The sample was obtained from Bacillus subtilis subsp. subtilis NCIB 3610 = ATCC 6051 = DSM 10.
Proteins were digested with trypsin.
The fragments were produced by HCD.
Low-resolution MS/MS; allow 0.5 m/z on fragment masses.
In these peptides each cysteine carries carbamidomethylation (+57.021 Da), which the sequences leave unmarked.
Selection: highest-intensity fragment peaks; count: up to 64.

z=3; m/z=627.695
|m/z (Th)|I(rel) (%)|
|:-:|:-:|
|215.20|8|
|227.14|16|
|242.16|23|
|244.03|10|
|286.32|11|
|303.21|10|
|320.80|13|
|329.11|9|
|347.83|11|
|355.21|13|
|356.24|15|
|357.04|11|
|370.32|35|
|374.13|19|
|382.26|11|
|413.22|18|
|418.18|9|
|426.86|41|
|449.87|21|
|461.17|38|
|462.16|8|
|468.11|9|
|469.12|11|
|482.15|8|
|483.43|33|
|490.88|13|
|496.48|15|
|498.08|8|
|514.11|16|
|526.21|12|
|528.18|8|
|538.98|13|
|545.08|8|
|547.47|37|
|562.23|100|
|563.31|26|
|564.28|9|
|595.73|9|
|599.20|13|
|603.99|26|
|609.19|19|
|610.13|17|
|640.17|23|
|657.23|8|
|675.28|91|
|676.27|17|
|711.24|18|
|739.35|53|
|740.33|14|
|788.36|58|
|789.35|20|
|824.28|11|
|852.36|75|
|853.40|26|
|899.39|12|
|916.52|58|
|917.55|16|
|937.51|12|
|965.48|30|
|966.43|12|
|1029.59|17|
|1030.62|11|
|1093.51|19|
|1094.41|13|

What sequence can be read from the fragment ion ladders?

Precursor: m/z 627.695; charge: 3+; neutral mass: 1880.063 Da.

y ladder, read from the C-terminal end, beginning with water plus a proton (19.018):
y2 303.21: +284.19 = a gap consistent with F + H, or H + M(+15.99), or K/Q + R
y3 374.13: +70.92 = A
y4 461.17: +87.04 = S
y5 562.23: +101.06 = T
y6 675.28: +113.05 = L/I
y7 788.36: +113.08 = L/I
y8 916.52: +128.16 = K/Q
y9 1029.59: +113.07 = L/I
Subtract the last y ion from the whole peptide (MH+): 851.48 = a gap, not read here

From the N-terminus, the b series, with one proton (1.007) as its origin:
b2 244.03: +243.02 = a gap consistent with D + K/Q, or E + N, or G + W, or R + S
b4 469.12: +225.09 = a gap consistent with K/Q + P
b5 526.21: +57.09 = G
b6 640.17: +113.96 = N
b7 739.35: +99.18 = V
b8 852.36: +113.01 = L/I
b9 965.48: +113.12 = L/I
b10 1093.51: +128.03 = K/Q

Putting the steps together: <243.02><225.09>GNVLL(K/Q)LLTSA<284.19>. This is not a full sequence. L = Leu or Ile.

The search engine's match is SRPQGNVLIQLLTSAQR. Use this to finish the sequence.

243.02: SR, 243.133 by calculation
225.09: PQ, 225.111 by calculation
284.19: QR, 284.160 by calculation
Its calculated mass is 1880.059 Da, and the precursor gives 1880.063.

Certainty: 99%
Annotation: 303.21 [y2], 374.13 [y3], 461.17 [y4], 562.23 [y5], 675.28 [y6], 788.36 [y7], 916.52 [y8], 1029.59 [y9], 244.03 [b2], 469.12 [b4], 526.21 [b5], 640.17 [b6], 320.80 [b6 2+], 739.35 [b7], 370.32 [b7 2+], 852.36 [b8], 426.86 [b8 2+], 965.48 [b9], 483.43 [b9 2+], 1093.51 [b10], 547.47 [b10 2+], 603.99 [b11 2+], 545.08 [y5-NH3], 899.39 [y8-NH3], 462.16 [y4 13C], 563.31 [y5 13C], 676.27 [y6 13C], 740.33 [b7 13C], 789.35 [y7 13C], 853.40 [b8 13C], 917.55 [y8 13C], 966.43 [b9 13C], 1030.62 [y9 13C], 1094.41 [b10 13C]